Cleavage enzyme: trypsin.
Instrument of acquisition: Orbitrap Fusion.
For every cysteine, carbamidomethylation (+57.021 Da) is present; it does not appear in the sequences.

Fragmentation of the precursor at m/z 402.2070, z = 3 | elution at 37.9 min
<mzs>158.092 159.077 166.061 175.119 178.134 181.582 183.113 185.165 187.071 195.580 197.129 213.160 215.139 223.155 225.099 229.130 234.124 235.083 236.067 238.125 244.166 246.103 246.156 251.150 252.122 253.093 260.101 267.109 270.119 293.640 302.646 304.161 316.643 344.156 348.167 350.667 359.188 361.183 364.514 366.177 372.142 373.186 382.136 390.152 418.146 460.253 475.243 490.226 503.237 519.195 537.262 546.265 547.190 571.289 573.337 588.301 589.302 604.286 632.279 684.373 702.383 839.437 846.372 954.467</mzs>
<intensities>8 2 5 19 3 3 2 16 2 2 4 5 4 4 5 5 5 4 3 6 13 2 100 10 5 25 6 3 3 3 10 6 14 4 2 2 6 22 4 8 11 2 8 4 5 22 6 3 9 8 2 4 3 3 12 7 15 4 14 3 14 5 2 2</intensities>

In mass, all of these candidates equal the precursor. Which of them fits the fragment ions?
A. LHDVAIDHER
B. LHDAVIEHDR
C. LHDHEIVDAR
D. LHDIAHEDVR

Select C (LHDHEIVDAR). The counts of b and y ions that match are 7 for A, 6 for B, 16 for C and 6 for D.

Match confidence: 0.99
Explained peaks: y1 at 175.12, y2 at 246.16, y3 at 361.18, y4 at 460.25, y5 at 573.34, y6 at 702.38, y7 at 839.44, y8 at 954.47, y9++ at 546.27, y9+++ at 364.51, b2 at 251.15, b3 at 366.18, b4 at 503.24, b4++ at 252.12, b5 at 632.28, b5++ at 316.64, b6++ at 373.19, y1-NH3 at 158.09, y2-NH3 at 229.13, y3-NH3 at 344.16, y6-H2O at 684.37, y9-H2O++ at 537.26, b3-H2O at 348.17, a2 at 223.16, a4 at 475.24, a5 at 604.29, int(DA-CO) at 159.08, int(IV-CO) at 185.17, int(DA) at 187.07, int(IV) at 213.16, int(HD-CO) at 225.10, int(HD) at 253.09, int(HE) at 267.11, int(DHE) at 382.14, int(HDH) at 390.15, int(HDHE) at 519.20